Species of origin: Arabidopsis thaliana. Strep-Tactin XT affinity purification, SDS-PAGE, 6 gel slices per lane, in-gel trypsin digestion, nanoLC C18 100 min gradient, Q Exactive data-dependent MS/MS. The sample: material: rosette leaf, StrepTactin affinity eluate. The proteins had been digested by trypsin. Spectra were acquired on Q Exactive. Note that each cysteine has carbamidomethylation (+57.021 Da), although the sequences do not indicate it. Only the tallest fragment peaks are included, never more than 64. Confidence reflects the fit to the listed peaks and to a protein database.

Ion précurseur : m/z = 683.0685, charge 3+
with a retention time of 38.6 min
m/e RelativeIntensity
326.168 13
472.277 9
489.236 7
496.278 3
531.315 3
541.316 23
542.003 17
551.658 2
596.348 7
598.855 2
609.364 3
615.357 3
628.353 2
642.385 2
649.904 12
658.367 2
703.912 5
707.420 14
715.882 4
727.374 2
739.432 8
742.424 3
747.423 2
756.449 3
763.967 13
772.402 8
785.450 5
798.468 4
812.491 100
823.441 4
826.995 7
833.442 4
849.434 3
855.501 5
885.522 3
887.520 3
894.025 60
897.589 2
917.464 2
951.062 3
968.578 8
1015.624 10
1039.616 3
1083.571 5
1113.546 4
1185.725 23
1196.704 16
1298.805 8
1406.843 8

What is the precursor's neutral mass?
M = (m/z − 1.00728) × 3 = 2046.184 Da.

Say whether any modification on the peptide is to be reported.
The answer is no.

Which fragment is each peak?
531.315 → y5
887.520 → y8 +DKI
1015.624 → y9 +K
1185.725 → y11 +GI
1298.805 → y12 +I
649.904 → y12^2
707.420 → y13^2 +D
763.967 → y14^2 +L
812.491 → y15^2 +P
894.025 → y16^2 +Y
596.348 → y16^3
885.522 → y16-NH3^2
489.236 → internal-YPLD
496.278 → internal-PLDIG
609.364 → internal-PLDIGI

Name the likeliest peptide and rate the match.
FLYPLDIGIKDKIEAIAK
Confidence: 99%